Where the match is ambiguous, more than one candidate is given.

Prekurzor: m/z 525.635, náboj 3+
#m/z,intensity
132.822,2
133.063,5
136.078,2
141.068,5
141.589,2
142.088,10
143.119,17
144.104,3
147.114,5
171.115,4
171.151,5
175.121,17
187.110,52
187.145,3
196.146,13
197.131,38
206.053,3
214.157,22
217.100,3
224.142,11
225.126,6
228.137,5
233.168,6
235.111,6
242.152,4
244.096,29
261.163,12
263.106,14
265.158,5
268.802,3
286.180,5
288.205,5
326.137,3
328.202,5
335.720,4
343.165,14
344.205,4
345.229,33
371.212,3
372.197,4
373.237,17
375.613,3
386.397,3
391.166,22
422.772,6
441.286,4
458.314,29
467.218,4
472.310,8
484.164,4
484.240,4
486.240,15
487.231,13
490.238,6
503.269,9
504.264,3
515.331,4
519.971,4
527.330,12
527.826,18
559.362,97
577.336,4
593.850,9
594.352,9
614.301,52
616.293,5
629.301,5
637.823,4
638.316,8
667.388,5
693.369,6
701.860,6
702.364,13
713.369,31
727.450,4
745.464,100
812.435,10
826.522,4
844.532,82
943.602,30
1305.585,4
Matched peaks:
143.119 internal IG-CO
171.115 internal IG
175.121 y1
214.157 a2
224.142 b2-H2O
225.126 b2-NH3
228.137 internal QV
233.168 internal LF-CO
235.111 internal FD-CO
242.152 b2
244.096 internal DQ
261.163 internal LF
263.106 internal FD
286.180 internal VK(cm)
288.205 y2
328.202 y3-NH3
343.165 internal DQV
345.229 y3
371.212 b3-H2O
372.197 b3-NH3
373.237 y6++
391.166 internal FDQ
422.772 y7++
441.286 y4-NH3
458.314 y4
472.310 y8++
486.240 b4-H2O
487.231 b4-NH3
490.238 internal FDQV
519.971 p-NH3+++
527.330 y9-H2O++
527.826 y9-NH3++
559.362 y5
593.850 y10++
594.352 y10++ iso1
614.301 b5-H2O
667.388 y11++
713.369 b6-H2O
727.450 y6-H2O
745.464 y6
812.435 b7-H2O
826.522 y7-H2O
844.532 y7
943.602 y8
Proposed sequence: QLFDQVVK(cm)TIGLR
How sure: 75%
Precursor neutral mass: 1573.883 Da

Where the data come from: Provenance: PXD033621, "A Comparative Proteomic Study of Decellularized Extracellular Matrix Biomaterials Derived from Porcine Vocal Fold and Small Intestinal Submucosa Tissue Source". In terms of species, the sample is from Sus scrofa. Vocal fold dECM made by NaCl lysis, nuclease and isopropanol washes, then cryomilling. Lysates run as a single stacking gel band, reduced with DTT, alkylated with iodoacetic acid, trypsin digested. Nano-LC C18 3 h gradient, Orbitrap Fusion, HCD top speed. The sample: material: small intestinal submucosa; treatment: decellularized (commercial). Proteolytic enzyme: trypsin. Measured on Orbitrap Fusion.